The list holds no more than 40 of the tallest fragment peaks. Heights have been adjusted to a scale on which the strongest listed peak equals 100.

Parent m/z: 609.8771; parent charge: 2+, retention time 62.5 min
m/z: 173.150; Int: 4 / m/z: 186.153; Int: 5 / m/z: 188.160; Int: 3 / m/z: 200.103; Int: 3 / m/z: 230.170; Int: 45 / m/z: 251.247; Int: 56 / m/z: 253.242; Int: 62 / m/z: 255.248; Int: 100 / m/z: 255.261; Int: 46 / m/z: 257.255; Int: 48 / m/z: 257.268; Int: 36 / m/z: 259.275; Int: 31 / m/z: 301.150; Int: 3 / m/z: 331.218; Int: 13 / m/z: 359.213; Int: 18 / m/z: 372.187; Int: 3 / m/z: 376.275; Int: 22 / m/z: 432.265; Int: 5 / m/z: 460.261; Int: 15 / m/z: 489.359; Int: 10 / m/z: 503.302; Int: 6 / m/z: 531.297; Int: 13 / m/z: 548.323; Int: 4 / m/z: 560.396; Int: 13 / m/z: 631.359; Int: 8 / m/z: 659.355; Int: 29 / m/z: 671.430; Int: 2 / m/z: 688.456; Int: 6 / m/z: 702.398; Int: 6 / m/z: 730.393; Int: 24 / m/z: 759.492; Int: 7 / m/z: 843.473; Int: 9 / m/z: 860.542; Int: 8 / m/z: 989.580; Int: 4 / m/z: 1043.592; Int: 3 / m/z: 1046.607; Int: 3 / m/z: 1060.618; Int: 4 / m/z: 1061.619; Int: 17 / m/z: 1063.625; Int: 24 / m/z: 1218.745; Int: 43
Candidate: (tmt)-ETAQALK(tmt)
Confidence in the match: about even
Alternatives: (tmt)-ETAQAIK(tmt) (about even)
Leucine and isoleucine cannot be told apart here.
Peak assignments under the best match: 376.28 y1; 489.36 y2; 560.40 y3; 688.46 y4; 759.49 y5; 860.54 y6; 359.21 b1; 460.26 b2; 531.30 b3; 659.36 b4; 730.39 b5; 843.47 b6; 671.43 y4-NH3; 331.22 a1; 432.27 a2; 503.30 a3; 631.36 a4; 702.40 a5; 1218.75 precursor; 301.15 internal-TAQ; 372.19 internal-TAQA; 230.17 tag ion

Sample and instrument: Taxon: Cyprinodon variegatus. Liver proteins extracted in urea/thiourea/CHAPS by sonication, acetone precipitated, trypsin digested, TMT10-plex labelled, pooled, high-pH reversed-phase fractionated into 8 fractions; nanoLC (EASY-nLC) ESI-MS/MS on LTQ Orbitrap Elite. Digestion protease: trypsin. What were the spectra measured on? LTQ Orbitrap Elite.